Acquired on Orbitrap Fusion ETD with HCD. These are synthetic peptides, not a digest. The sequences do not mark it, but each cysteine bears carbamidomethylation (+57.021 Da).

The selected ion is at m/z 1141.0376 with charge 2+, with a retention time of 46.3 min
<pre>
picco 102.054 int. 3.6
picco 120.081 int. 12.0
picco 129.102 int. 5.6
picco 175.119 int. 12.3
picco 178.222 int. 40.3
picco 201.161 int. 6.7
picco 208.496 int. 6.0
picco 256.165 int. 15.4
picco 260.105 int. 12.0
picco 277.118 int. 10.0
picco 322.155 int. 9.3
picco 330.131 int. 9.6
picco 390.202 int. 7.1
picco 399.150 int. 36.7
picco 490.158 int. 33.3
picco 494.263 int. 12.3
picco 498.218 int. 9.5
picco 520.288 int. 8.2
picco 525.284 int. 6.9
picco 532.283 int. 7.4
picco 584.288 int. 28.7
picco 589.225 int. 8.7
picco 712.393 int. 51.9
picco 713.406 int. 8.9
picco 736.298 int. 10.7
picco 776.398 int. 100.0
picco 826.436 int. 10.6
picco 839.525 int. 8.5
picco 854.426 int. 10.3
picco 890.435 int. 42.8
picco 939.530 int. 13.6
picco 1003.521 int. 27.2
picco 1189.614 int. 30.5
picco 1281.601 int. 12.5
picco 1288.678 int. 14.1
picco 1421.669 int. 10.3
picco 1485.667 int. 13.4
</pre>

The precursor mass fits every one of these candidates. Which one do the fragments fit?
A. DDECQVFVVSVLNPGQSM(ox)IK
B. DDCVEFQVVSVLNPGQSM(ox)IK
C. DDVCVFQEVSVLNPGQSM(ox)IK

DDVCVFQEVSVLNPGQSM(ox)IK, option C.

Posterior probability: 90%
Assigned peaks: 494.26: y4, 776.40: y7, 890.44: y8, 1003.52: y9, 1189.61: y11, 1288.68: y12, 330.13: b3, 490.16: b4, 589.23: b5, 736.30: b6, 129.10: y1-H2O, 390.20: y3-NH3, 712.39: y7-CH4SO, 826.44: y8-CH4SO, 939.53: y9-CH4SO, 260.11: int(VC), 102.05: E immonium, 120.08: F immonium, 713.41: y7-CH4SO M+1